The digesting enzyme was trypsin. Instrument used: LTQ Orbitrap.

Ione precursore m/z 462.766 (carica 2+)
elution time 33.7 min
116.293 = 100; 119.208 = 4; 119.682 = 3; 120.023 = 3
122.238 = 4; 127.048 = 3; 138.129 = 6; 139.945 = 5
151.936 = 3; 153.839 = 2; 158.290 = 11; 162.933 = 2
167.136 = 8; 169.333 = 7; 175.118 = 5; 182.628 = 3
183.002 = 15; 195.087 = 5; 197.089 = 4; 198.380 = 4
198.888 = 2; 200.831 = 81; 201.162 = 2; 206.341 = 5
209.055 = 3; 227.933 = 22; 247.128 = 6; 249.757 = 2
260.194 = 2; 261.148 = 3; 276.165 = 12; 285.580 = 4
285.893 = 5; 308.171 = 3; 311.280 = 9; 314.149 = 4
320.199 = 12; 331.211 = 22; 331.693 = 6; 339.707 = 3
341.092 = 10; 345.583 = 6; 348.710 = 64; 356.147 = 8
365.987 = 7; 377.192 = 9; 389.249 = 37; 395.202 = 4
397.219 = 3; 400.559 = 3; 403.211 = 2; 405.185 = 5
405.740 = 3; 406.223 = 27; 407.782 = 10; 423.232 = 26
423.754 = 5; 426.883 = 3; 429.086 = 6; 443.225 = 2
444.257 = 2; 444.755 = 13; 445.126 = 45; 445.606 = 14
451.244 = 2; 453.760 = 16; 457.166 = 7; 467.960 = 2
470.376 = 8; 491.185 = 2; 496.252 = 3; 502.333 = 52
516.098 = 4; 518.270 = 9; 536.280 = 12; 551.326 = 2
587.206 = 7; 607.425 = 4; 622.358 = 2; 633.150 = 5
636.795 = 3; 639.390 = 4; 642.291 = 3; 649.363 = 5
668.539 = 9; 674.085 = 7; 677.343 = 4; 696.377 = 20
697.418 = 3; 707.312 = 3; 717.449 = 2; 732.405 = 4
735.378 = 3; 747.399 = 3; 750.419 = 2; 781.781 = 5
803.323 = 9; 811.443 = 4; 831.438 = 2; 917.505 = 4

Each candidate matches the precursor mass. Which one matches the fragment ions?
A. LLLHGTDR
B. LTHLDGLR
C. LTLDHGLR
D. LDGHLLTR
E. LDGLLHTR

The peptide is LDGHLLTR (D). Matching b and y ions: 4 for A, 4 for B, 4 for C, 12 for D and 9 for E.

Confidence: 0.99
Annotation: 175.118 (y1); 276.165 (y2); 308.171 (internal GHL); 320.199 (y5²⁺); 339.707 (y6-H2O²⁺); 348.710 (y6²⁺); 389.249 (y3); 397.219 (y7-H2O²⁺); 405.185 (b4-H2O); 406.223 (y7²⁺); 453.760 (prec-H2O²⁺); 502.333 (y4); 518.270 (b5-H2O); 536.280 (b5); 622.358 (y5-NH3); 639.390 (y5); 649.363 (b6); 732.405 (b7-H2O); 750.419 (b7); 811.443 (y7)